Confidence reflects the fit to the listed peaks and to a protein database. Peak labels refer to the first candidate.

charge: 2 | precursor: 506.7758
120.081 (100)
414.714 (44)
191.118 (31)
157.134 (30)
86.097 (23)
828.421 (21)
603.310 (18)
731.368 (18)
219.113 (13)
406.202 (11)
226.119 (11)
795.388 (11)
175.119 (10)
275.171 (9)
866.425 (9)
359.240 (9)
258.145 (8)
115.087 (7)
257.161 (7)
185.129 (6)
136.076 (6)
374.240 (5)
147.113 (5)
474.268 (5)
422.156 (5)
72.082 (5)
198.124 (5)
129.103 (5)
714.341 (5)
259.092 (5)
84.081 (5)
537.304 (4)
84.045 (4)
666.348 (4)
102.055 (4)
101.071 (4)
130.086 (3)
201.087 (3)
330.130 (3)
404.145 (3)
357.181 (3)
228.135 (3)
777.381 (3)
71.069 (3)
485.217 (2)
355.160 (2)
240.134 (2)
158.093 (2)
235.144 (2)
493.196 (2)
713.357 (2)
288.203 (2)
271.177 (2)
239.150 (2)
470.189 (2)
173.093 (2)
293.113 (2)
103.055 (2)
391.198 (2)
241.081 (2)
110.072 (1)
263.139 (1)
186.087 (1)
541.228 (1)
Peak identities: 175.119 = y1, 288.203 = y2, 359.240 = y3, 474.268 = y4, 603.310 = y5, 731.368 = y6, 828.421 = y7, 414.714 = y7^2+, 185.129 = b2, 158.093 = y1-NH3, 271.177 = y2-NH3, 713.357 = y6-H2O, 714.341 = y6-NH3, 357.181 = y6-H2O^2+, 406.202 = y7-NH3^2+, 157.134 = a2, 355.160 = int PQE, 470.189 = int PQED, 541.228 = int PQEDA, 84.045 = immonium E-H2O, 86.097 = immonium L/I, 101.071 = immonium Q, 102.055 = immonium E
Top candidate: AIPQEDAIR
Estimated probability: 99%
Close rivals: nothing close
PTMs: none
Molecular formula: C43H73N13O15
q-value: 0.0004
Neutral mass: 1011.537 Da
Residues the ladder does not order: A1-I2
Probably mixed in: FAEEYVQK/2 at m/z 507.25, with 147.113 = y1, 219.113 = b2, 275.171 = y2, 374.240 = y3, 537.304 = y4, 666.348 = y5, 795.388 = y6, 866.425 = y7

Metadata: The digest was prepared with trypsin. Peptide fragmentation: HCD.